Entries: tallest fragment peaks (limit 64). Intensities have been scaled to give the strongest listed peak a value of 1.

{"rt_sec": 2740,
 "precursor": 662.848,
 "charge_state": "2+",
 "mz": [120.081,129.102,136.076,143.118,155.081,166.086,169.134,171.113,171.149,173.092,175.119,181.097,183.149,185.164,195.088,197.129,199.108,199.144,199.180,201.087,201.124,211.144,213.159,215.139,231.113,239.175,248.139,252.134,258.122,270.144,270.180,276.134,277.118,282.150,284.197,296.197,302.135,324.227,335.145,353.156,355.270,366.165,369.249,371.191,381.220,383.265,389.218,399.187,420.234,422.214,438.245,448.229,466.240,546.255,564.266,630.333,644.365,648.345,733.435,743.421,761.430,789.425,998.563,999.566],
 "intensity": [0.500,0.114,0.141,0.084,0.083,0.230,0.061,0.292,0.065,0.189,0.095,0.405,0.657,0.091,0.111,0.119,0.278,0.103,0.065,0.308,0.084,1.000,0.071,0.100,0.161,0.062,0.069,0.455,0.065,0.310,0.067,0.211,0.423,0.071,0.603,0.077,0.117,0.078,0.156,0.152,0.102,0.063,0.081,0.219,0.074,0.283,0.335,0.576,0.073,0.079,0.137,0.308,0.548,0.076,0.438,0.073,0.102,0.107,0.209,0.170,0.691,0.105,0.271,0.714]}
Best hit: HGGTIPVVPTAEF
Certainty: 0.99
Mods: none; Molecular formula: C61H93N15O18; Theoretical neutral mass: 1323.6823 Da; Backbone bonds with an ion: 7 of 12; From protein: Glutamate dehydrogenase 1, mitochondrial (Glud1, P26443); Neutral mass: 1323.681 Da; Specificity: one end was not made by the enzyme
Annotated peaks: 166.086 y1; 366.165 y3; 564.266 y5; 195.088 b2; 353.156 b4; 466.240 b5; 282.150 b6²⁺; 761.430 b8; 381.220 b8²⁺; 277.118 y2-H2O; 546.255 y5-H2O; 335.145 b4-H2O; 448.229 b5-H2O; 743.421 b8-H2O; 438.245 a5; 733.435 a8; 252.134 int(PTA-H2O); 270.144 int(PTA); 296.197 int(PVV); 302.135 int(TAE); 399.187 int(PTAE); 120.081 imm. F

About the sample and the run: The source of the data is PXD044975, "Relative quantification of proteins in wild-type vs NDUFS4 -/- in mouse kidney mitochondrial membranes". The sample under study is from Mus musculus. Sample details: material: kidney mitochondrial membranes; genotype: Ndufs4 knockout (-/-); health: Leigh syndrome model; time: age 4-5 weeks. The peptides result from digestion with trypsin. Run on Q Exactive HF, fragmented with HCD.